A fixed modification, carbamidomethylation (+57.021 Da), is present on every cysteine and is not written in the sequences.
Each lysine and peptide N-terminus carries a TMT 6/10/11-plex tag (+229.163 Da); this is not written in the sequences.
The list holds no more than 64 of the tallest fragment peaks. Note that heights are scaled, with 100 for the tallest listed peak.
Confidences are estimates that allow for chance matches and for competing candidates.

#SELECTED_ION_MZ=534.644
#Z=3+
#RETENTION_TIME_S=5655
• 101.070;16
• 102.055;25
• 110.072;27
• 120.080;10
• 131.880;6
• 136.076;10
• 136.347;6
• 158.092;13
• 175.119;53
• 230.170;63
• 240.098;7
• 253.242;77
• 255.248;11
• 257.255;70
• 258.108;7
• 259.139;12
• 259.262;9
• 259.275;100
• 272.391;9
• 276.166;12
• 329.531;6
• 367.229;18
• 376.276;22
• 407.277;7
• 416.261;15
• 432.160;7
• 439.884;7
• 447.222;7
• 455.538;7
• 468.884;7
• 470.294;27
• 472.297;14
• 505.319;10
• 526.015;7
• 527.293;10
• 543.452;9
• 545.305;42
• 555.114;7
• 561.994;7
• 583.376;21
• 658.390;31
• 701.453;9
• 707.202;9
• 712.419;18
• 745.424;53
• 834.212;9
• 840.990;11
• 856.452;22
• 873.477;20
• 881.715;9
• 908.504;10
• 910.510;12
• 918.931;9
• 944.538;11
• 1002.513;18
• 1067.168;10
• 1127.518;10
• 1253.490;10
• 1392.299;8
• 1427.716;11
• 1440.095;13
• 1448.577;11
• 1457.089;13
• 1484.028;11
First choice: RTLEQSIEQIR
Probability: 99%
Mods: only the fixed ones | Formula: C65[13C]4H121N20[15N]O22 | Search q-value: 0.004 | Protein: Tektin (MGAL_10B025588, A0A8B6GPN2) | Residues whose order the peaks leave open: R1-E4, Q9-I10
Annotated peaks:
101.070: imm Q
102.055: imm E
158.092: y1-NH3
175.119: y1
230.170: whole tag
416.261: y3
470.294: b2-NH3
527.293: y4-H2O
545.305: y4
583.376: b3-NH3
658.390: y5
712.419: b4-NH3
745.424: y6
856.452: y7-NH3
873.477: y7
944.538: b6

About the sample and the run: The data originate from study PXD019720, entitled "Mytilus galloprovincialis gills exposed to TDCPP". The sample derives from Mytilus galloprovincialis. Sample details: run type: fraction series; material: gills; mixed conditions: control, solvent control (acetone) and TDCPP 10 µg/L at 7 and 28 days; extract: high pH reversed-phase peptide fraction; fraction: fraction 4. Cleaved with trypsin. Spectra from LTQ Orbitrap Elite.